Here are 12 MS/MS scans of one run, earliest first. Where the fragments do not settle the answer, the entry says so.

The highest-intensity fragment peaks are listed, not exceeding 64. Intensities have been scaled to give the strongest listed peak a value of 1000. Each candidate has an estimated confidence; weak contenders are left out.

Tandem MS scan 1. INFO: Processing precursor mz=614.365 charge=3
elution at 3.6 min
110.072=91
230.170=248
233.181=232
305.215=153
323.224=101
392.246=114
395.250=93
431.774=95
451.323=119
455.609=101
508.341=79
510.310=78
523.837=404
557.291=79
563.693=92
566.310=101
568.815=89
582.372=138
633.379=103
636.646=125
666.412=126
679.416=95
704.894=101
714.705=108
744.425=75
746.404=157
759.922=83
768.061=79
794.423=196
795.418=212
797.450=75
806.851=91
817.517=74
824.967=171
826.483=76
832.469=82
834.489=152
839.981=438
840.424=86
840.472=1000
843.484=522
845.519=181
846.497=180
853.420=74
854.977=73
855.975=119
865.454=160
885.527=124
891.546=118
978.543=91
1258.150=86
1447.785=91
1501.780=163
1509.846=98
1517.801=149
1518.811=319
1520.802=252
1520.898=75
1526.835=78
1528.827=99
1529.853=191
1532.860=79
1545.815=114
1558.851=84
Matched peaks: y1 +K[+304.2071] (451.323), y5²⁺ (431.774), y7²⁺ +AL (523.837), b1 +[+304.2071]-S (392.246), b3 +SS (566.310), b5 +LD (794.423), b6 +A (865.454), b7 +L (978.543), y5-NH3 (845.519), intact tag (305.215)
Candidate: [+304.2071]-SSSLDALGPTRK[+304.2071] as its M+1 isotope
Reliability: 99%
Calculated monoisotopic mass: 1839.0711 Da
Explained intensity: 17%
Backbone bonds with an ion: 6 of 11
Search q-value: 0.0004
Source protein: Uncharacterized protein C1orf198 (C1orf198, Q9H425)
Stretches of unproven order: L4-D5, G8-R11

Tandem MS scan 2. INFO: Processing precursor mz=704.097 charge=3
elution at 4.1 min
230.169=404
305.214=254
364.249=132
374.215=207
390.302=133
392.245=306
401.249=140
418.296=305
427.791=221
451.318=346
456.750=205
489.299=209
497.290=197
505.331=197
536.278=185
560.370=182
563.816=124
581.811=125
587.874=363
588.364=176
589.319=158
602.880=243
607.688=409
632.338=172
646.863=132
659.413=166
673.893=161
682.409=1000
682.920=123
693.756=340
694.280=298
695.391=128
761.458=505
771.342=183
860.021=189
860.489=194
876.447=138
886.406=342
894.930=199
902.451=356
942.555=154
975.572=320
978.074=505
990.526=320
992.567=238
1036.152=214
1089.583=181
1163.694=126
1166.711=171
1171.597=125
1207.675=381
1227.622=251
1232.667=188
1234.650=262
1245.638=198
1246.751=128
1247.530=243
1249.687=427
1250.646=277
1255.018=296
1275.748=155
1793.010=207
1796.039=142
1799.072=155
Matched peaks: y1 +K[+304.2071] (451.318), y6 (992.567), y8²⁺ +PK[+304.2071] (761.458), b1 +[+304.2071]-S (392.245), b2 +P (489.299), b3 +V (588.364), b6²⁺ +PK[+304.2071]S (602.880), a1 (364.249), a3 (560.370), intact tag (305.214)
Candidate: [+304.2071]-SPVPK[+304.2071]SPVEEK[+304.2071] as its M+1 isotope
Reliability: 98%
Calculated monoisotopic mass: 2108.2663 Da
Explained intensity: 17%
Backbone bonds with an ion: 6 of 10
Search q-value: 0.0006
Source protein: Neurofilament medium polypeptide (NEFM, P07197)
Stretches of unproven order: P4-K5, P7-E10

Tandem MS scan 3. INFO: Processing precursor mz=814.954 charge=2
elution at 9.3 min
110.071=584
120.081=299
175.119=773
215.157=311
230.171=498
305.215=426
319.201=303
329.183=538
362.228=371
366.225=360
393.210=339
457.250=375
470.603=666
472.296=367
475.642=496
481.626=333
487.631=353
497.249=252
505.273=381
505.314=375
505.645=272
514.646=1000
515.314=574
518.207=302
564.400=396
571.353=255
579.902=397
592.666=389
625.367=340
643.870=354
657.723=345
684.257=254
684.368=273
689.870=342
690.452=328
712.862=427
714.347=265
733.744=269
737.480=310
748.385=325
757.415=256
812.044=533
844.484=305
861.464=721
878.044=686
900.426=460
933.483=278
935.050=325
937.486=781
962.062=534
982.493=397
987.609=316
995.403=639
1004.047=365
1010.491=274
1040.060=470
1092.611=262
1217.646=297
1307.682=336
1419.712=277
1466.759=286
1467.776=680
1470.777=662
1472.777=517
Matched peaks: y1 +R (175.119), y7 (844.484), y9 +FT (1092.611), b3 +[+304.2071]-MTF (684.368), b6-H2O (982.493), imm F (120.081), intact tag (305.215)
Candidate: [+304.2071]-MTFTSQLIVER
Reliability: 60%

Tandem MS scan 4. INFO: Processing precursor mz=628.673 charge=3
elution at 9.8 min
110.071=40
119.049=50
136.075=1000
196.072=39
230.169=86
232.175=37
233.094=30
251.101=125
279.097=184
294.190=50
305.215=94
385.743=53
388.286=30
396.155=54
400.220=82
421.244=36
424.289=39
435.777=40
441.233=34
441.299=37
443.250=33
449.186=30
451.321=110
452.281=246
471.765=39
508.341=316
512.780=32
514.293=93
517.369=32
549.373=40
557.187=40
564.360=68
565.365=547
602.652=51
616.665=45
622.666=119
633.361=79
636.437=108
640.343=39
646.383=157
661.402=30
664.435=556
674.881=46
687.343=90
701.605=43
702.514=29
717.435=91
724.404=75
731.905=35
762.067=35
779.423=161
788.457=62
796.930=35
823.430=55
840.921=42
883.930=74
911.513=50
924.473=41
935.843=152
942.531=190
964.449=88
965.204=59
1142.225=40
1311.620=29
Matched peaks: y1 +K[+304.2071] (451.321), y2 +G (508.341), y5 +DSS[-18.0106] (779.423), b1 +[+304.2071]-F (452.281), b2 +L (565.365), b3 +V (664.435), b5 +YD (942.531), y4-H2O (646.383), y6-H2O (924.473), a1 (424.289), a3 (636.437), prec-H2O³⁺ (622.666), int. YD-CO (251.101), int. YD (279.097), int. YDYD (557.187), imm Y (136.075), intact tag (305.215)
Candidate: [+304.2071]-FLVYDYDSS[-18.0106]GK[+304.2071]
Reliability: 40%
Alternatives: [+304.2071]-FLVYDYDS[-18.0106]SGK[+304.2071], probability 40%; [+304.2071]-FLVYDYD[-18.0106]SSGK[+304.2071], probability 5%
Source protein: Copine-6 (CPNE6, O95741)

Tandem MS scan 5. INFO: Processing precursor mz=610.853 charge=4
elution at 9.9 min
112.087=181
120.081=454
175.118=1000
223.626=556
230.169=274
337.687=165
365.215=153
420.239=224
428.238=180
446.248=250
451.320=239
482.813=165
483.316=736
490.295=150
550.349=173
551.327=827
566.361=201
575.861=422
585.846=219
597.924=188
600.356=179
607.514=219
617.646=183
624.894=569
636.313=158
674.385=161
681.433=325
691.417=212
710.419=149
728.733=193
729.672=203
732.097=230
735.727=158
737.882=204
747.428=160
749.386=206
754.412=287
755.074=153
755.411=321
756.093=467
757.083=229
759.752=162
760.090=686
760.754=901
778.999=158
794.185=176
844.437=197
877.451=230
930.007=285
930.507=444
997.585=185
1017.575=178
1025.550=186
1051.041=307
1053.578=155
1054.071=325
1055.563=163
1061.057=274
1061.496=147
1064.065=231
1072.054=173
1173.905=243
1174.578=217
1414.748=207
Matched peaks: y1 +R (175.118), y3 +RD (446.248), y3²⁺ (223.626), y5²⁺ +LD (337.687), y12²⁺ (737.882), b1 +[+304.2071]-D (420.239), b3²⁺ +LK[+304.2071] (483.316), b6²⁺ +PSV (624.894), b7²⁺ +L (681.433), b12²⁺ (997.585), y3-H2O (428.238), y8-NH3 (1061.496), y9-NH3 (1174.578), b5-H2O²⁺ (566.361), imm R-NH3 (112.087), imm F (120.081)
Candidate: [+304.2071]-DLK[+304.2071]PSVLFQELDRDR as its M+1 isotope
Reliability: 99%
Calculated monoisotopic mass: 2438.3779 Da
Explained intensity: 31%
Backbone bonds with an ion: 7 of 14
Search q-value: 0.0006
Source protein: Ubiquitin-protein ligase E3B (UBE3B, Q7Z3V4)
Stretches of unproven order: L2-K3, P4-V6, F8-E10, L11-D12, R13-D14

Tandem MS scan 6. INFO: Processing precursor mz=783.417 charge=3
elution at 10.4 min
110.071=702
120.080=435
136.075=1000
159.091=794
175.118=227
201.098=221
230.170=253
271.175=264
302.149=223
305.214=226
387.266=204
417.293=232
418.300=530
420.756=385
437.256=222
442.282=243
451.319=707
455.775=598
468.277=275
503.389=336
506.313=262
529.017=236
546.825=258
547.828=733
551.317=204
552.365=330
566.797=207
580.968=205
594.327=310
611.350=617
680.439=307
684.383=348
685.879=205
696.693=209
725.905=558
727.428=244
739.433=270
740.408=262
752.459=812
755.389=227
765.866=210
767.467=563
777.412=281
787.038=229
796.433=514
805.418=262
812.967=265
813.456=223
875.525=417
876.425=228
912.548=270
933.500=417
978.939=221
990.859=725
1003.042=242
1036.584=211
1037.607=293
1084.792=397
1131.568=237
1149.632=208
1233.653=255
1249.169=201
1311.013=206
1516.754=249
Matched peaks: y1 +R (175.118), y5 (611.350), y7 +GQ (796.433), y8 +H (933.500), b1 +[+304.2071]-Y (468.277), b3 +LV (680.439), b4 +S (767.467), b11²⁺ (805.418), y5-NH3 (594.327), prec-H2O³⁺ (777.412), imm H (110.071), imm Y (136.075), imm W (159.091), intact tag (305.214)
Candidate: [+304.2071]-YLVSWYGLEHGQPPIER
Reliability: 99%
Calculated monoisotopic mass: 2347.2286 Da
Explained intensity: 29%
Backbone bonds with an ion: 8 of 16
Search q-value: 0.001
Source protein: Ubiquitin carboxyl-terminal hydrolase 11 (USP11, P51784)
Stretches of unproven order: L2-V3, W5-E9, P13-E16

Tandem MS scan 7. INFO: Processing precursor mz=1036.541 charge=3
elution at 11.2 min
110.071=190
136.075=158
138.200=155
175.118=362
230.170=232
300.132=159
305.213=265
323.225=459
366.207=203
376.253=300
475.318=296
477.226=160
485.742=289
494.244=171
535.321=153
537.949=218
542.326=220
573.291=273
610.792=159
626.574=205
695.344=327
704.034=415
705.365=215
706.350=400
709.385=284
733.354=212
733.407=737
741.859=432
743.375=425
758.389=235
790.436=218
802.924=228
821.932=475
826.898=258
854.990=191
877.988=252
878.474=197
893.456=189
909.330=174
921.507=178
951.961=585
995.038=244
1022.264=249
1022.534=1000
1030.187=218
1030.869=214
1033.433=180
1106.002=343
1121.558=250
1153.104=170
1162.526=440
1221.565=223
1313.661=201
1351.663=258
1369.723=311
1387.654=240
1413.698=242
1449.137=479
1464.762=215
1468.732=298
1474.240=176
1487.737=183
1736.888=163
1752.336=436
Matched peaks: y1 +R (175.118), b1 +[+304.2071]-A (376.253), prec-NH3³⁺ (1030.869), intact tag (305.213)
Candidate: [+304.2071]-AEK[+304.2071]SSTDFRDC[+57.0215]TLQQLQQSTR
Reliability: 20%
Alternatives: [+304.2071]-C[+57.0215]QFFTYSLLPEDC[+57.0215]K[+304.2071]EEK[+304.2071] as its M+1 isotope, probability 20%

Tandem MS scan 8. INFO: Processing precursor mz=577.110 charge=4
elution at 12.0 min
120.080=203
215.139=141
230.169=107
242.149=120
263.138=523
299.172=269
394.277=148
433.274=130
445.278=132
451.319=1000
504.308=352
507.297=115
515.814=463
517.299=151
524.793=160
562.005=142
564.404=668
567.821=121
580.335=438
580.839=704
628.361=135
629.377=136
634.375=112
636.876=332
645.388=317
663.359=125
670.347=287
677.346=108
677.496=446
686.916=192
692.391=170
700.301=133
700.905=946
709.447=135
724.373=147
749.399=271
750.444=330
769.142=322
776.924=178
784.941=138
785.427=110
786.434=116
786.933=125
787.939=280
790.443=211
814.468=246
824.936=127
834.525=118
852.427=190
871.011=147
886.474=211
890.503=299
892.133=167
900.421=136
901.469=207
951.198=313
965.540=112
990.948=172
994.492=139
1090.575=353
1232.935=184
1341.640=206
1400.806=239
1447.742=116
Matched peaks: y1 +K[+304.2071] (451.319), y2 +L (564.404), b6²⁺ (515.814), b7²⁺ +E (580.335), b8²⁺ +L (636.876), b9 +Q (1400.806), b9²⁺ (700.905), b10²⁺ +V (750.444), b11²⁺ +Q (814.468), b12²⁺ +I (871.011), b6-NH3²⁺ (507.297), b8-NH3²⁺ (628.361), b9-NH3²⁺ (692.391), b7²⁺ M+1 (580.839)
Candidate: [+304.2071]-RIEVVEELQVQILK[+304.2071] as its M+1 isotope
Reliability: 99%
Calculated monoisotopic mass: 2303.4074 Da
Explained intensity: 38%
Backbone bonds with an ion: 8 of 13
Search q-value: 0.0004
Source protein: E3 ubiquitin-protein ligase RNF123 (RNF123, Q5XPI4)
Stretches of unproven order: R1-E6

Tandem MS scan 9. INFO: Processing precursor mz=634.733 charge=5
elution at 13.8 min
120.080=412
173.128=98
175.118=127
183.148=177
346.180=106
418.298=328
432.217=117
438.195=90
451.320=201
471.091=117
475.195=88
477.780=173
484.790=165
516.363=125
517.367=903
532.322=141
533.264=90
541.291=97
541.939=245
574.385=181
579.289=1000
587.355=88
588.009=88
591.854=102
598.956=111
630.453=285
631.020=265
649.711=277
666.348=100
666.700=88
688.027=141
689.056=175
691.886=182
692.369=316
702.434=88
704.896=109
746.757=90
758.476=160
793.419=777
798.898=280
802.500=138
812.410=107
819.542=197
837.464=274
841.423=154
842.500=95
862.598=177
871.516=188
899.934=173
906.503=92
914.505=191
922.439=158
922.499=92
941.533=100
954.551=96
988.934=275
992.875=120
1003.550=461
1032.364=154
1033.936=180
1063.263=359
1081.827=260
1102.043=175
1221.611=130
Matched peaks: y1 +R (175.118), y4 +PFL (532.322), b2 +[+304.2071]-VL (517.367), b3 +G (574.385), b5 +ID (802.500), b6-H2O (871.516), imm F (120.080)
Candidate: [+304.2071]-VLGIDSPVSELC[+57.0215]SLNINMHHDPFLR as its M+2 isotope
Reliability: 55%

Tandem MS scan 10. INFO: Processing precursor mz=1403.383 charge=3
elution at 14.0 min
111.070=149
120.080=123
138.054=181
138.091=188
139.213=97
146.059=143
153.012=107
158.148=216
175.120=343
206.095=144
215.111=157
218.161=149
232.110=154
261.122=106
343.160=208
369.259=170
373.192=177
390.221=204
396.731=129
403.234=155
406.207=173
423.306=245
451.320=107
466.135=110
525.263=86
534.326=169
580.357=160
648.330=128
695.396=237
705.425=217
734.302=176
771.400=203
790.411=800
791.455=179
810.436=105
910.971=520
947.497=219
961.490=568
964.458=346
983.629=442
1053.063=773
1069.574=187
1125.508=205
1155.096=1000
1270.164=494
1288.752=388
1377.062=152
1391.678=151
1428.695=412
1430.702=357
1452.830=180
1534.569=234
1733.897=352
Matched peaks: y1 +K[+304.2071] (451.320), y2 +E (580.357), y4 +PN (791.455), y9 (1428.695), b11²⁺ (790.411), b13 +PG (1733.897), b14²⁺ +S (910.971), b15²⁺ +T (961.490), int. PGST (343.160), int. MLQ (373.192), imm F (120.080)
Candidate: [+304.2071]-YC[+57.0215]VRPNSGIIDPGSTVTVSVMLQPFDYDPNEK[+304.2071] as its M+1 isotope
Reliability: 90%
Calculated monoisotopic mass: 4206.1263 Da
Explained intensity: 27%
Backbone bonds with an ion: 8 of 31
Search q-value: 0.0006
Source protein: Vesicle-associated membrane protein-associated protein A (VAPA, Q9P0L0)
Stretches of unproven order: Y1-D11, P12-G13, V16-Q23, P24-D28, P29-N30

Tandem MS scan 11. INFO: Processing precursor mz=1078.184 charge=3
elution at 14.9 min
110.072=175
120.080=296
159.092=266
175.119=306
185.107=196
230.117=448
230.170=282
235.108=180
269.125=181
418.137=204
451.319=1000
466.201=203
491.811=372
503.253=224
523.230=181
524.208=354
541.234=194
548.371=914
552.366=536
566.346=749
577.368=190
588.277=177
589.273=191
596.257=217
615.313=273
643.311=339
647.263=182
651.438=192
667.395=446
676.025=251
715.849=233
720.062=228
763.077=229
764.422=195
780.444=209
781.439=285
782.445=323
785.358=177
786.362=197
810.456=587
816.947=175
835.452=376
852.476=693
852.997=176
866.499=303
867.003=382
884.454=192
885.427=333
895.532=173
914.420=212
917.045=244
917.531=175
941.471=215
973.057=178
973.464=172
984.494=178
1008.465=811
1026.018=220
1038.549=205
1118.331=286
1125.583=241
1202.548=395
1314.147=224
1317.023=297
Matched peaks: y1 +K[+304.2071] (451.319), y2 +D (566.346), y3 +T (667.395), y4 +N (781.439), y5 +A (852.476), y6 +W (1038.549), y7 +S (1125.583), b4 (269.125), b7 +NSA (541.234), b9 +PF (785.358), y4-NH3 (764.422), y5-NH3 (835.452), b7-H2O (523.230), b7-NH3 (524.208), imm F (120.080), imm W (159.092)
Candidate: GPGGNSAPFQLQMFDIVC[+57.0215]STSWANTDK[+304.2071]
Reliability: 90%
Calculated monoisotopic mass: 3231.5290 Da
Explained intensity: 30%
Backbone bonds with an ion: 10 of 26
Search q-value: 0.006
Source protein: Collagen alpha-1(XIV) chain (COL14A1, Q05707)
Stretches of unproven order: G1-G4, N5-A7, P8-F9, Q10-T20

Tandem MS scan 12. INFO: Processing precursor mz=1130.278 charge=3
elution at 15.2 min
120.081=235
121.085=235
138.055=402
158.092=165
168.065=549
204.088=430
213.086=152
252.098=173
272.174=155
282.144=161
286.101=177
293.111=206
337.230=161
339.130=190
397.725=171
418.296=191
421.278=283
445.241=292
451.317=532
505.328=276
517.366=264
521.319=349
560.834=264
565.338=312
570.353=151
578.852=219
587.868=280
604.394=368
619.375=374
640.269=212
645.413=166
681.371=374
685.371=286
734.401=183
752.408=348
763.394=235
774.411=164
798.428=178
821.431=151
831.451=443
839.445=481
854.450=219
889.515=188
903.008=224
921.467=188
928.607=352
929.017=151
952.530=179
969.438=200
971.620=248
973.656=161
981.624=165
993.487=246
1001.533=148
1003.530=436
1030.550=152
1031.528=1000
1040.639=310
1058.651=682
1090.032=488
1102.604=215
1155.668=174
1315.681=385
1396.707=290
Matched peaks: y1 +K[+304.2071] (451.317), y3 +DD (681.371), y4 +A (752.408), y5 +S (839.445), y6 +L (952.530), y9 +ESF (1315.681), b2 +[+304.2071]-VL (517.366), b3 +S (604.394), y4-H2O (734.401), y5-H2O (821.431), b7-NH3 (1040.639), int. SPP (282.144), int. PPLI (421.278), imm F (120.081)
Candidate: [+304.2071]-VLSPLRSPPLIGSESAYESFLSADDK[+304.2071] as its M+2 isotope
Reliability: 90%
Calculated monoisotopic mass: 3385.8266 Da
Explained intensity: 24%
Backbone bonds with an ion: 8 of 25
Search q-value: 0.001
Source protein: Microtubule-associated protein 1B (MAP1B, P46821)
Stretches of unproven order: V1-L2, P4-Y17, E18-F20

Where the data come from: Taxonomy: Homo sapiens. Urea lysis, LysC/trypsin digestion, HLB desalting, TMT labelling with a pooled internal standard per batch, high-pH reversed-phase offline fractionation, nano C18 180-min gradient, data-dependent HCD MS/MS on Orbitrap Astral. Sample details: run type: fraction series; material: spinal cord tissue; extract: high-pH reversed-phase peptide fraction; fraction: 05. The protease here was trypsin. Acquisition: HCD on Orbitrap Astral.